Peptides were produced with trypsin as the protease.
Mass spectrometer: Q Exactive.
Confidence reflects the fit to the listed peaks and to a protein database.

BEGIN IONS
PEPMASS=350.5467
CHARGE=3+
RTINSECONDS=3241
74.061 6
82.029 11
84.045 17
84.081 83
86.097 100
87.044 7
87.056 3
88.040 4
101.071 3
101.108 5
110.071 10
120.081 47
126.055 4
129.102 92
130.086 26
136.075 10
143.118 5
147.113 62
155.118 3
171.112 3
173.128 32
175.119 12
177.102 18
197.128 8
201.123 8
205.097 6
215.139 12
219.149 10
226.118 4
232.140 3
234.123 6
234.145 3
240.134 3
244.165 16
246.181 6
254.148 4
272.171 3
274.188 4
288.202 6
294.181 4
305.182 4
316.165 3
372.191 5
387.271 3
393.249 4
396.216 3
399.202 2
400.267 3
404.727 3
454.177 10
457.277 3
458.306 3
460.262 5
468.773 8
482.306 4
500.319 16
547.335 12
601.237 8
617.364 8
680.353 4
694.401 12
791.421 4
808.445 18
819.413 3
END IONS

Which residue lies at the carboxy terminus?
Lysine, written K.

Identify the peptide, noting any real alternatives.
{"IKNFFRPK": "99%"}

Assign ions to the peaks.
74.061 -> y_1 2+ | 84.081 -> immonium K-NH3 | 86.097 -> immonium L/I | 87.056 -> immonium N | 101.108 -> immonium K | 120.081 -> immonium F | 129.102 -> y_1-H2O | 130.086 -> y_1-NH3 | 147.113 -> y_1 | 232.140 -> y_5 3+ | 244.165 -> y_2 | 396.216 -> y_6-NH3 2+ | 400.267 -> y_3 | 404.727 -> y_6 2+ | 460.262 -> y_7-NH3 2+ | 468.773 -> y_7 2+ | 547.335 -> y_4 | 694.401 -> y_5 | 791.421 -> y_6-NH3 | 808.445 -> y_6